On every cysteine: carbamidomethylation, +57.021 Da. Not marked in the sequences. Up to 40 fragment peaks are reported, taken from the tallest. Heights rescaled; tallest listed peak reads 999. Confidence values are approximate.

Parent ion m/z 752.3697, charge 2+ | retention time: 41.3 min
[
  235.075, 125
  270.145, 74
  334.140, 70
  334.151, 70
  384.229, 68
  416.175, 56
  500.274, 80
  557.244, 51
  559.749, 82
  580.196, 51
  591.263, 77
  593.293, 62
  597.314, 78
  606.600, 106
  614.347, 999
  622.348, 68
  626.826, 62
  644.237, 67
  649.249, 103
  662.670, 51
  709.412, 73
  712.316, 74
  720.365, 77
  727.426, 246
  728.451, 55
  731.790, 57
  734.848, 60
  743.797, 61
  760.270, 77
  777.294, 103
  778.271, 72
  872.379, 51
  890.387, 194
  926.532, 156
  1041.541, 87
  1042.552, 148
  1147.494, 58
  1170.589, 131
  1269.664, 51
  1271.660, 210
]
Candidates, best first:
#1 SM(+15.99)VEDAQLPLEQK (99%)
Molecular formula: C63H106N16O24S | Bonds covered: 7 of 12 | Observed mass: 1502.725 Da
What each peak is: b2 = 235.075 | b3-CH4SO = 270.145 | b3 = 334.140 | y4-NH3 = 500.274 | y5-NH3 = 597.314 | y5 = 614.347 | y11-NH3++ = 626.826 | b6 = 649.249 | y6-H2O = 709.412 | p-CH4SO++ = 720.365 | y6 = 727.426 | b7-NH3 = 760.270 | b7 = 777.294 | b8-H2O = 872.379 | b8 = 890.387 | y8 = 926.532 | y9 = 1041.541 | y10 = 1170.589 | y11 = 1269.664

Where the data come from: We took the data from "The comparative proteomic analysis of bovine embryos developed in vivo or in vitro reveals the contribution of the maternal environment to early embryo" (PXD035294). The sample under study is from Bos taurus. Conditions of this sample: material: pool of 4 embryos; time: 4-6 cell stage. Enzyme: trypsin. The instrument in this experiment was timsTOF.